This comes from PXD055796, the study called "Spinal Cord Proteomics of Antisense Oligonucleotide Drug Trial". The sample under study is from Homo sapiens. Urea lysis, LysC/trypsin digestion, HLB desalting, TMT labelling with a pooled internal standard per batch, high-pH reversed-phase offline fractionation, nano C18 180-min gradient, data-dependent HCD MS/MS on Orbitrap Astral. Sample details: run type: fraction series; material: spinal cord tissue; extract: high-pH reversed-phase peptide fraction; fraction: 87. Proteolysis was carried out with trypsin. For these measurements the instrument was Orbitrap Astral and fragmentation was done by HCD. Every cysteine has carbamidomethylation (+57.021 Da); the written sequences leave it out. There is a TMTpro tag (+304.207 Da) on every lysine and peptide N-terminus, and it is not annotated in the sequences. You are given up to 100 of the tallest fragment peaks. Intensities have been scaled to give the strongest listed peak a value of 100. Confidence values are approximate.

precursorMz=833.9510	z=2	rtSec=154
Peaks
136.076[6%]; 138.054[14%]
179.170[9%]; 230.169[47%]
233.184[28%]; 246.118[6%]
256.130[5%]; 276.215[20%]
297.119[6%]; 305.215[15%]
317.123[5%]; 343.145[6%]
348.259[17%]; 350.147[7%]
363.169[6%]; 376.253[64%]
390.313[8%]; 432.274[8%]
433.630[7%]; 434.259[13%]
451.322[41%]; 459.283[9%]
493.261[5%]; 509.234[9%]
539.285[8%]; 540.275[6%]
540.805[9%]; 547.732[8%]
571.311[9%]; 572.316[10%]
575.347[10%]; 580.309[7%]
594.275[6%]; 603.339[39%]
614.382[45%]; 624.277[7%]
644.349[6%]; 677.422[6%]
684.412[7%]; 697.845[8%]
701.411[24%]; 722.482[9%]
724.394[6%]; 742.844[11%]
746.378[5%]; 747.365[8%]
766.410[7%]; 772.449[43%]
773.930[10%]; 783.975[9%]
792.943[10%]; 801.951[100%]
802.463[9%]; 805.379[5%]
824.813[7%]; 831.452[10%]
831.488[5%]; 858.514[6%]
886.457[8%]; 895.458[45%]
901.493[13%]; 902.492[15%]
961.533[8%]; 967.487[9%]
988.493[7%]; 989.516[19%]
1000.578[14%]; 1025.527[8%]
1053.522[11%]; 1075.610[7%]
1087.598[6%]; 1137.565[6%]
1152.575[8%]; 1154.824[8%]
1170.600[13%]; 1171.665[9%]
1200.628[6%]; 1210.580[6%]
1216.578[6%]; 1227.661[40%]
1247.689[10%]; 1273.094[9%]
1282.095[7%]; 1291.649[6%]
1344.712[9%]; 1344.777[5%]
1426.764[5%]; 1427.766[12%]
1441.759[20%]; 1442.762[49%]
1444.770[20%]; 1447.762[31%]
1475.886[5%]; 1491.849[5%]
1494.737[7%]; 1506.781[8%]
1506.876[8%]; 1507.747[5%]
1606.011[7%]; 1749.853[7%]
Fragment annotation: 451.322 = y1; 614.382 = y2; 701.411 = y3; 772.449 = y4; 901.493 = y5; 1000.578 = y6; 1087.598 = y7; 1291.649 = y9; 376.253 = b1; 580.309 = b3; 766.410 = b5; 895.458 = b6; 1053.522 = b8; 1216.578 = b9; 1227.661 = y9-CH4SO; 603.339 = b4-CH4SO; 831.452 = b6-CH4SO; 902.492 = b7-CH4SO; 348.259 = a1; 1025.527 = a8; 801.951 = prec-CH4SO++; 136.076 = immonium Y; 305.215 = whole tag
Best match: AM[Oxidation]GSVEASYK, 0.99
Mods: oxidation on M2; Chemical formula: C60[13C]14H121N13[15N]4O23S; Monoisotopic mass: 1665.8893 Da; Explained intensity: 43%; Backbone bonds with an ion: 8 of 9; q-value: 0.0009; Source protein: Isoform M1 of Pyruvate kinase PKM (PKM, P14618-2); Species: Homo sapiens; Observed mass: 1665.887 Da